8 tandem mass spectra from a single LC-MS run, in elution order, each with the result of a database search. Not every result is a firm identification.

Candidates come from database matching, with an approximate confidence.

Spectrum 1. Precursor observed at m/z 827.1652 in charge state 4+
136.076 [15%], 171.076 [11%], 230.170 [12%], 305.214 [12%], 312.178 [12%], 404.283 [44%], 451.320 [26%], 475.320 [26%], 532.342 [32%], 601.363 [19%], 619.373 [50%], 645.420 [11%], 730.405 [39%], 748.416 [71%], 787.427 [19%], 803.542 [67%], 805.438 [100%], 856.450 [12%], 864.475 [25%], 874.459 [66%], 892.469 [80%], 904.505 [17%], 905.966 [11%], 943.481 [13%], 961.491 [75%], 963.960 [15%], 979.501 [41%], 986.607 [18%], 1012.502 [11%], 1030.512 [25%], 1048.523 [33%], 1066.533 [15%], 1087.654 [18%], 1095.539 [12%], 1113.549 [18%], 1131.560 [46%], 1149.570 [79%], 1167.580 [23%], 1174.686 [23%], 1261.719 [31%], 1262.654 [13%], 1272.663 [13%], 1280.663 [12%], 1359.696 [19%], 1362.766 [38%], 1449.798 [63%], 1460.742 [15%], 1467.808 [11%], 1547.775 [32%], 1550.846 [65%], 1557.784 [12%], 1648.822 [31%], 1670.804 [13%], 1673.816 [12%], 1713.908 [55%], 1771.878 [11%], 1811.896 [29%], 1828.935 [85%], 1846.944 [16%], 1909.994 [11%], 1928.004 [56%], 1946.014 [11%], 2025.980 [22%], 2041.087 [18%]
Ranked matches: {"[TMTpro]-VAGSEGSSSTLVDYTSTSSTGGS[Phospho]PVRK[TMTpro]": 0.98}
Error: -0.1 ppm; Bonds covered: 20 of 26; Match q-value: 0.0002; Order not fixed by the main ion series: S19-S23, P24-R26
What each peak is: [(451.320, "y1 +K[TMTpro]"), (803.542, "y4 +PVR"), (1272.663, "y9"), (1359.696, "y10 +S"), (1460.742, "y11 +T"), (1547.775, "y12 +S"), (1648.822, "y13 +T"), (1811.896, "y14 +Y"), (963.960, "y15++ +D"), (2025.980, "y16 +V"), (404.283, "b1 +[TMTpro]-V"), (475.320, "b2 +A"), (532.342, "b3 +G"), (619.373, "b4 +S"), (748.416, "b5 +E"), (805.438, "b6 +G"), (892.469, "b7 +S"), (979.501, "b8 +S"), (1066.533, "b9 +S"), (1167.580, "b10 +T"), (1280.663, "b11 +L"), (986.607, "y7-H3PO4"), (1087.654, "y8-H3PO4"), (1174.686, "y9-H3PO4"), (1261.719, "y10-H3PO4"), (1362.766, "y11-H3PO4"), (1449.798, "y12-H3PO4"), (1550.846, "y13-H3PO4"), (1713.908, "y14-H3PO4"), (1828.935, "y15-H3PO4"), (1928.004, "y16-H3PO4"), (2041.087, "y17-H3PO4"), (601.363, "b4-H2O"), (730.405, "b5-H2O"), (787.427, "b6-H2O"), (874.459, "b7-H2O"), (961.491, "b8-H2O"), (1048.523, "b9-H2O"), (1149.570, "b10-H2O"), (1262.654, "b11-H2O"), (864.475, "a7"), (136.076, "imm. Y"), (305.214, "tag ion")]

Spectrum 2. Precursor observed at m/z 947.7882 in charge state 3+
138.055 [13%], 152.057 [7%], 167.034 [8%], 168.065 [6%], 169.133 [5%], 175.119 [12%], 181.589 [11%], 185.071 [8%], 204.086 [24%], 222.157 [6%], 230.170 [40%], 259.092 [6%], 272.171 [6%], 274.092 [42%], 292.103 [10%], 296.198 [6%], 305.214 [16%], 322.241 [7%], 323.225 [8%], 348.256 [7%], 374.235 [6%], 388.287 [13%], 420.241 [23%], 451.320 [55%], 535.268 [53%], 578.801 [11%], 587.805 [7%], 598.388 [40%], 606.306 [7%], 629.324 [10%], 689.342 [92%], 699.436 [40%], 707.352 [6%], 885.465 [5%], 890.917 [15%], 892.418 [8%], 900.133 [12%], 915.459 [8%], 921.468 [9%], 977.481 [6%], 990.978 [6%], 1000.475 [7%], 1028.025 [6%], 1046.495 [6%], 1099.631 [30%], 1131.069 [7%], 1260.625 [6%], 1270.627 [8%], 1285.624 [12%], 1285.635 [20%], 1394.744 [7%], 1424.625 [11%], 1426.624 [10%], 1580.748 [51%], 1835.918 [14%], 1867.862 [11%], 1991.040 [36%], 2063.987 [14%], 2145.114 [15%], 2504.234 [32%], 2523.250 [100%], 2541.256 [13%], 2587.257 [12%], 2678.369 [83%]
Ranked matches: {"[TMTpro]-DDAT[Phospho]PVRDEPM[Oxidation]DAESITFK[TMTpro]": 0.98}
Error: -0.3 ppm; Bonds covered: 8 of 18; Order not fixed by the main ion series: P5-D12, A13-I16
What each peak is: [(451.320, "y1 +K[TMTpro]"), (598.388, "y2 +F"), (699.436, "y3 +T"), (1099.631, "y7"), (1028.025, "y15++"), (420.241, "b1 +[TMTpro]-D"), (535.268, "b2 +D"), (606.306, "b3 +A"), (1394.744, "y10-CH4SO"), (1991.040, "y15-CH4SO"), (689.342, "b4-H3PO4"), (885.465, "b6-H3PO4"), (578.801, "b8-H3PO4++"), (1285.635, "b9-H3PO4"), (305.214, "tag ion")]

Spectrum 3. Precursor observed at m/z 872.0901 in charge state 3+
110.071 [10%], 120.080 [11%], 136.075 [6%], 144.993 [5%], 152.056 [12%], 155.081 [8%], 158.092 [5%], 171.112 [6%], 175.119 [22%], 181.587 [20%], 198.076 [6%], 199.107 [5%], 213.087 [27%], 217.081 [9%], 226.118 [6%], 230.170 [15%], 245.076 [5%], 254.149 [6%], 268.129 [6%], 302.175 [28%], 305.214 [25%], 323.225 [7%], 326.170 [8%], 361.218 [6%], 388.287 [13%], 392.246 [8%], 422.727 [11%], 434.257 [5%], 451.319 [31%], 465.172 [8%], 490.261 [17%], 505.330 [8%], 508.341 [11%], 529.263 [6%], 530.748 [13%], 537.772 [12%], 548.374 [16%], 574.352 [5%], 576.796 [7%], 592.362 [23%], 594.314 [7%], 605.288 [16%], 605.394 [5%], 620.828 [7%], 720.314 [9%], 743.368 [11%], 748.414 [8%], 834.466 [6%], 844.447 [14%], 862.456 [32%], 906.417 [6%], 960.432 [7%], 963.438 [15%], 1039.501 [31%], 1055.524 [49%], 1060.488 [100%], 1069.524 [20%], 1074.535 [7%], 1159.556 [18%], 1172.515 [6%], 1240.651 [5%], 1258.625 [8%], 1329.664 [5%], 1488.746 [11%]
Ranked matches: {"[TMTpro]-SISS[Phospho]SNPDLAVVPGSVDDEVSR": 0.60, "[TMTpro]-SISSS[Phospho]NPDLAVVPGSVDDEVSR": 0.35}
Localization is not certain.
What each peak is (first sequence): [(175.119, "y1 +R"), (361.218, "y3 +VS"), (490.261, "y4 +E"), (605.288, "y5 +D"), (720.314, "y6 +D"), (906.417, "y8 +SV"), (963.438, "y9 +G"), (1060.488, "y10 +P"), (530.748, "y10++"), (1159.556, "y11 +V"), (1258.625, "y12 +V"), (1329.664, "y13 +A"), (392.246, "b1 +[TMTpro]-S"), (505.330, "b2 +I"), (592.362, "b3 +S"), (960.432, "b6 +S[Phospho]SN"), (1172.515, "b8 +PD"), (158.092, "y1-NH3"), (574.352, "b3-H2O"), (748.414, "b5-H3PO4"), (862.456, "b6-H3PO4"), (1074.535, "b8-H3PO4"), (254.149, "int VPG"), (326.170, "int PDL"), (305.214, "tag ion")]

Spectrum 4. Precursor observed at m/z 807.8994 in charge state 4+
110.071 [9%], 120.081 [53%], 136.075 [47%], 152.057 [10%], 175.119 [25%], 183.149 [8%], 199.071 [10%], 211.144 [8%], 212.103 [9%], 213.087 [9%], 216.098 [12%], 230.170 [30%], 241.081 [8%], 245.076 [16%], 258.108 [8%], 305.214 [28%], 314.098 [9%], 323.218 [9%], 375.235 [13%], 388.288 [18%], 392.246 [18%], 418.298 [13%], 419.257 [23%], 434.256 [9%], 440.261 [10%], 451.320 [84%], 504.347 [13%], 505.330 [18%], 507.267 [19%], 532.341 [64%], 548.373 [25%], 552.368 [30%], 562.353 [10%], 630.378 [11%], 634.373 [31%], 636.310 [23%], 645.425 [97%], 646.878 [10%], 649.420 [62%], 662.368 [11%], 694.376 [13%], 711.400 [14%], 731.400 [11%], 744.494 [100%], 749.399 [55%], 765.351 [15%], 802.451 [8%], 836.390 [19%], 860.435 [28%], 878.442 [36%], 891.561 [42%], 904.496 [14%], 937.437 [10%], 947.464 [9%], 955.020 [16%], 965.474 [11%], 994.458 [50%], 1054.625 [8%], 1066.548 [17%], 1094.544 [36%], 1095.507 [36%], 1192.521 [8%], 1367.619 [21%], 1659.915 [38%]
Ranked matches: {"[TMTpro]-SLEDESQETFGS[Phospho]LEK[TMTpro]ENLESLR": 0.98}
Error: -1.5 ppm; Bonds covered: 11 of 21; Order not fixed by the main ion series: Q7-L13, K15-E16, N17-E19, S20-L21
What each peak is: [(175.119, "y1 +R"), (375.235, "y3 +SL"), (731.400, "y6 +NLE"), (646.878, "y8++ +K[TMTpro]E"), (711.400, "y9++ +E"), (392.246, "b1 +[TMTpro]-S"), (505.330, "b2 +L"), (634.373, "b3 +E"), (749.399, "b4 +D"), (878.442, "b5 +E"), (965.474, "b6 +S"), (802.451, "y11-H3PO4++"), (904.496, "y13-H3PO4++"), (955.020, "y14-H3PO4++"), (947.464, "b6-H2O"), (120.081, "imm. F"), (305.214, "tag ion")]

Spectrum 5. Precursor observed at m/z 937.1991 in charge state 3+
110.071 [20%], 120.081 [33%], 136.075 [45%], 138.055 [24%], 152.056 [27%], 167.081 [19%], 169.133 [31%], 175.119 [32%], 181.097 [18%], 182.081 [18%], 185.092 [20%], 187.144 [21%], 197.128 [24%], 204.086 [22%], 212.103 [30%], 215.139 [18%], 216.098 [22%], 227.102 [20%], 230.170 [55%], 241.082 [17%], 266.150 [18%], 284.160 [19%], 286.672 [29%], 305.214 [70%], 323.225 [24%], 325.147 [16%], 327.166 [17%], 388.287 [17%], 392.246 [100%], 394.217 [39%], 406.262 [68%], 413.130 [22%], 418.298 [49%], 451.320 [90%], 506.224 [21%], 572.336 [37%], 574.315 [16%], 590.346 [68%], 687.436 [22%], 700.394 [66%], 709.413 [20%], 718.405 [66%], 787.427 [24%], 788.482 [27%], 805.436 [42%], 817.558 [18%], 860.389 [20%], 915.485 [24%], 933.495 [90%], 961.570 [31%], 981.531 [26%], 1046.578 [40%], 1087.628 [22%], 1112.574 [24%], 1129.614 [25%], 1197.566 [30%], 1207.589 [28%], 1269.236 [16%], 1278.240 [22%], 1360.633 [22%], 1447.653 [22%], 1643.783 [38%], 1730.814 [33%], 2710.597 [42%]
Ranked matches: {"[TMTpro]-TPLATIADQQQLQLS[Phospho]PLK[TMTpro]R": 0.90}
Error: -0.2 ppm; Bonds covered: 6 of 18; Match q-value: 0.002; Order not fixed by the main ion series: P2-A4, I6-D8, Q9-S15, P16-K18
What each peak is: [(175.119, "y1 +R"), (817.558, "y4 +PLK[TMTpro]"), (406.262, "b1 +[TMTpro]-T"), (687.436, "b4 +PLA"), (788.482, "b5 +T"), (1087.628, "b8 +IAD"), (305.214, "tag ion")]

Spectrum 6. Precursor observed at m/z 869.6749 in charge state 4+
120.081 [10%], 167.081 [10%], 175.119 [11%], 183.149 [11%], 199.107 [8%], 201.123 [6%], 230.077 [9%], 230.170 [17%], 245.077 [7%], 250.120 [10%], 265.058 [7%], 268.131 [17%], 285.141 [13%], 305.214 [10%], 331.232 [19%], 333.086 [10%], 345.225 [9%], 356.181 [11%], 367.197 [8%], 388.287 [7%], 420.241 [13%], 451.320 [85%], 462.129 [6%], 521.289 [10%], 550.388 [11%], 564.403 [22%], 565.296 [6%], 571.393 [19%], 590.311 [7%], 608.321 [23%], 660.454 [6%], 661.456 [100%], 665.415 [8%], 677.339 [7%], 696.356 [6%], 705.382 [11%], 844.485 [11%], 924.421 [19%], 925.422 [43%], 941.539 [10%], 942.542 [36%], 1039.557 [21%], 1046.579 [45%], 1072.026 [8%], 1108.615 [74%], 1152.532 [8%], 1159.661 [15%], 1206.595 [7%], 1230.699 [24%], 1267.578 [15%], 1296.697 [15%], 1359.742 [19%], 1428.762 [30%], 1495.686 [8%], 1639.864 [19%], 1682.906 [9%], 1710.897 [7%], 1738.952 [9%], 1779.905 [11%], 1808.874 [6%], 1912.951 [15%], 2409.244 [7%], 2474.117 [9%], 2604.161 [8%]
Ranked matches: {"[TMTpro]-REDLLDLAES[Phospho]PNASDTEC[Carbamidomethyl]GDEIPLK[TMTpro]": 0.98}
Error: -0.5 ppm; Bonds covered: 9 of 24; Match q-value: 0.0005; Order not fixed by the main ion series: R1-D3, L4-D6, S10-A13, S14-I22
What each peak is: [(451.320, "y1 +K[TMTpro]"), (564.403, "y2 +L"), (661.456, "y3 +P"), (331.232, "y3++"), (705.382, "b3 +[TMTpro]-RED"), (1046.579, "b6 +LLD"), (1159.661, "b7 +L"), (1230.699, "b8 +A"), (1359.742, "b9 +E"), (1808.874, "b13"), (1428.762, "b10-H3PO4"), (1639.864, "b12-H3PO4"), (1710.897, "b13-H3PO4"), (1912.951, "b15-H3PO4"), (1072.026, "b17-H3PO4++"), (2604.161, "b21-H3PO4"), (245.077, "int ED"), (265.058, "int S[Phospho]P"), (333.086, "int C[Carbamidomethyl]GD"), (462.129, "int EC[Carbamidomethyl]GD"), (305.214, "tag ion")]

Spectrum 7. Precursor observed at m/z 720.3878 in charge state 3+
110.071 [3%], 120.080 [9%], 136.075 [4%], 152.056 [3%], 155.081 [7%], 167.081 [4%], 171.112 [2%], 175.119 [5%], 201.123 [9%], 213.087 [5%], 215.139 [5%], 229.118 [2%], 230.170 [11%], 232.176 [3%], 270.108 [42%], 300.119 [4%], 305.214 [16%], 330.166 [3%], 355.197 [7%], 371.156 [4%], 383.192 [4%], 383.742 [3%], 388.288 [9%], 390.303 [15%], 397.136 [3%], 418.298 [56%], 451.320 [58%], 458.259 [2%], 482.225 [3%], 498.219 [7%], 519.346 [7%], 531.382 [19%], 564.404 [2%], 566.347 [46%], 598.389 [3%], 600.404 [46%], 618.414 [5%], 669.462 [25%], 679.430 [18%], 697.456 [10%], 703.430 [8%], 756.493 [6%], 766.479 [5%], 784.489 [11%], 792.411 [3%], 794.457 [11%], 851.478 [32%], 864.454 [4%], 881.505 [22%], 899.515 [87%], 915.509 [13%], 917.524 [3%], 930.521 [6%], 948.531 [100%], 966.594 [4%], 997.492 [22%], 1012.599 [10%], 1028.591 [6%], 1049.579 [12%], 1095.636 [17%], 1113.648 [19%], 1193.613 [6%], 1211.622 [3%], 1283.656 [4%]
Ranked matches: {"[TMTpro]-IIS[Phospho]PSDITPGDLDK[TMTpro]": 0.85, "[TMTpro]-IISPS[Phospho]DITPGDLDK[TMTpro]": 0.15}
Localization is not certain.
Error: -0.2 ppm; Bonds covered: 10 of 13; Order not fixed by the main ion series: S3-D6
What each peak is (first sequence): [(451.320, "y1 +K[TMTpro]"), (566.347, "y2 +D"), (679.430, "y3 +L"), (794.457, "y4 +D"), (851.478, "y5 +G"), (948.531, "y6 +P"), (1049.579, "y7 +T"), (418.298, "b1 +[TMTpro]-I"), (531.382, "b2 +I"), (997.492, "b6"), (1211.622, "b8 +IT"), (930.521, "y6-H2O"), (600.404, "b3-H3PO4"), (697.456, "b4-H3PO4"), (784.489, "b5-H3PO4"), (864.454, "b5-H2O"), (899.515, "b6-H3PO4"), (1012.599, "b7-H3PO4"), (1113.648, "b8-H3PO4"), (1193.613, "b8-H2O"), (390.303, "a1"), (155.081, "int PG"), (201.123, "int DI-CO"), (215.139, "int IT"), (229.118, "int DI"), (270.108, "int PGD"), (300.119, "int PSD"), (330.166, "int DIT"), (371.156, "int TPGD"), (383.192, "int PGDL"), (498.219, "int PGDLD"), (305.214, "tag ion")]

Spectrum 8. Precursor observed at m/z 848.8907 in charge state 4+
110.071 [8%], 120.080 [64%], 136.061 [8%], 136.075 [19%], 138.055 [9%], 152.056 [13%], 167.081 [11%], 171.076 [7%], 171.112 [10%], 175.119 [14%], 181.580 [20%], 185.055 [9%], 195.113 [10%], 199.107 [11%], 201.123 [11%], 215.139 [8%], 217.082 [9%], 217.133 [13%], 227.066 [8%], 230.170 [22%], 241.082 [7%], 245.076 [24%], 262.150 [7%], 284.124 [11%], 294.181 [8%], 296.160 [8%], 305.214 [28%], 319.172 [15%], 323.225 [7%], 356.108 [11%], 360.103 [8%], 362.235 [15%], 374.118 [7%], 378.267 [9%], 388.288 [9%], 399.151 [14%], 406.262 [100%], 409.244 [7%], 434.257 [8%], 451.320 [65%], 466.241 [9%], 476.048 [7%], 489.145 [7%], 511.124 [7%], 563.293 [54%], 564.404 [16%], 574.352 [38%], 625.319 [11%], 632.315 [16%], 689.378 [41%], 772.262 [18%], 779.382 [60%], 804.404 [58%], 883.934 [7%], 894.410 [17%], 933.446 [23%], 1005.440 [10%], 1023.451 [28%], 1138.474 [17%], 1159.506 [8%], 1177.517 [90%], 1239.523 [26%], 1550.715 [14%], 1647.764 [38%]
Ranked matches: {"[TMTpro]-TPADDEEDILFPPPTLTDEDFS[Phospho]PFGSR": 0.99}
Error: -0.3 ppm; Bonds covered: 11 of 26; Order not fixed by the main ion series: P2-A3, E7-D8, I9-S22
What each peak is: [(175.119, "y1 +R"), (262.150, "y2 +S"), (319.172, "y3 +G"), (466.241, "y4 +F"), (563.293, "y5 +P"), (406.262, "b1 +[TMTpro]-T"), (574.352, "b3 +PA"), (689.378, "b4 +D"), (804.404, "b5 +D"), (933.446, "b6 +E"), (1177.517, "b8 +ED"), (632.315, "y6-H3PO4"), (779.382, "y7-H3PO4"), (894.410, "y8-H3PO4"), (1023.451, "y9-H3PO4"), (1138.474, "y10-H3PO4"), (1239.523, "y11-H3PO4"), (1550.715, "y14-H3PO4"), (1647.764, "y15-H3PO4"), (1159.506, "b8-H2O"), (378.267, "a1"), (171.112, "int PT-CO"), (195.113, "int PP"), (199.107, "int PT"), (215.139, "int TL"), (217.082, "int TD"), (227.066, "int DE-H2O"), (245.076, "int DE"), (284.124, "int PAD"), (296.160, "int PPT"), (356.108, "int DEE-H2O"), (360.103, "int DDE"), (374.118, "int DEE"), (399.151, "int PADD"), (409.244, "int PPTL"), (489.145, "int DDEE"), (625.319, "int PPTLTD"), (120.080, "imm. F"), (305.214, "tag ion")]

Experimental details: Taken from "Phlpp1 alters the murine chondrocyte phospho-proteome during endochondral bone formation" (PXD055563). Source species: Mus musculus. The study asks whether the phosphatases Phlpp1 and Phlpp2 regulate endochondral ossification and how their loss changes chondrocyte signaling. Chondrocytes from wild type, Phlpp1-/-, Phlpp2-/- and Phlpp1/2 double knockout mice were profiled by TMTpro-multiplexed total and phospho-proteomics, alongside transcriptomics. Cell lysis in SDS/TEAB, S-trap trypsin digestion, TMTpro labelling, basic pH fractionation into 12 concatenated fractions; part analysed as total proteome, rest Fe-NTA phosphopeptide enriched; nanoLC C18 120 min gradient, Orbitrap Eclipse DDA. Protein digestion was performed with trypsin.